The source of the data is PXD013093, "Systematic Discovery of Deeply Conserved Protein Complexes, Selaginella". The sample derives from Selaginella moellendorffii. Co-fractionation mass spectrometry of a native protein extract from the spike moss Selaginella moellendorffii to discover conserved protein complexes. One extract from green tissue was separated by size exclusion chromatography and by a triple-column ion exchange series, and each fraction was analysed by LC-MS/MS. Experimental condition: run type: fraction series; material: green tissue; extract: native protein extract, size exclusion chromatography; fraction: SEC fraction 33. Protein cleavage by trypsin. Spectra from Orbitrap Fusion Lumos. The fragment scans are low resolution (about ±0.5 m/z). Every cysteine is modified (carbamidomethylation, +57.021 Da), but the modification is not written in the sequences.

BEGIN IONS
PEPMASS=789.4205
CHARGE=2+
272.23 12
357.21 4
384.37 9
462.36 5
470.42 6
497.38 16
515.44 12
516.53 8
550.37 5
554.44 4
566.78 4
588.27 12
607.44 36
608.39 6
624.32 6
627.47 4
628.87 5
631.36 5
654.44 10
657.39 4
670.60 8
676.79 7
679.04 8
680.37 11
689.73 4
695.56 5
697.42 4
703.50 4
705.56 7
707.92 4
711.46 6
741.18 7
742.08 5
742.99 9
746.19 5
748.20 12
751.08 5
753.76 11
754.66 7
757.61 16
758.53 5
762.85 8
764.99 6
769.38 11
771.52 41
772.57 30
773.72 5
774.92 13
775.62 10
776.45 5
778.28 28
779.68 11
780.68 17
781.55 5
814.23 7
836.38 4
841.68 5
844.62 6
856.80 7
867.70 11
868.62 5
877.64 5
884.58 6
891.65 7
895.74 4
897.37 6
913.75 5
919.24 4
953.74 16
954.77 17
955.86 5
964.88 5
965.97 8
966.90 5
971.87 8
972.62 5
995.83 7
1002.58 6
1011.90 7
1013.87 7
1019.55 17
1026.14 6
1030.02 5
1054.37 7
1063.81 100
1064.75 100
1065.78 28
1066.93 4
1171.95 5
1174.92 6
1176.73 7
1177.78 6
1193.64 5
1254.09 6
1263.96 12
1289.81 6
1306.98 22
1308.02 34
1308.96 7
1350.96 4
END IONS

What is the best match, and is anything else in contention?
LNSSLPVFIGYDPR
Est. probability: 0.99

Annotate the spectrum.
272.23 -> y2; 384.37 -> b4-H2O; 497.38 -> b5-H2O; 515.44 -> b5; 550.37 -> y4; 607.44 -> y5; 608.39 -> y5 iso1; 703.50 -> y6-NH3; 711.46 -> b7; 780.68 -> precursor-H2O 2+; 841.68 -> b8-NH3; 867.70 -> y7; 868.62 -> y7 iso1; 953.74 -> b9-H2O; 954.77 -> b9-NH3; 955.86 -> b9-NH3 iso1; 971.87 -> b9; 1063.81 -> y9; 1176.73 -> y10; 1263.96 -> y11; 1289.81 -> b12-NH3; 1306.98 -> b12; 1350.96 -> y12

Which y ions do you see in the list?
y2, y4, y5, y7, y9, y10, y11 and y12.

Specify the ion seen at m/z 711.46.
Identity of m/z 711.46: b7 - the first 7 residues (LNSSLPV), charge 1+.

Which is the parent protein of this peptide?
LamG-like jellyroll fold domain-containing protein (SELMODRAFT_413618, D8RQV3), residues 196 to 209; it is shared, with other genes numbering 6.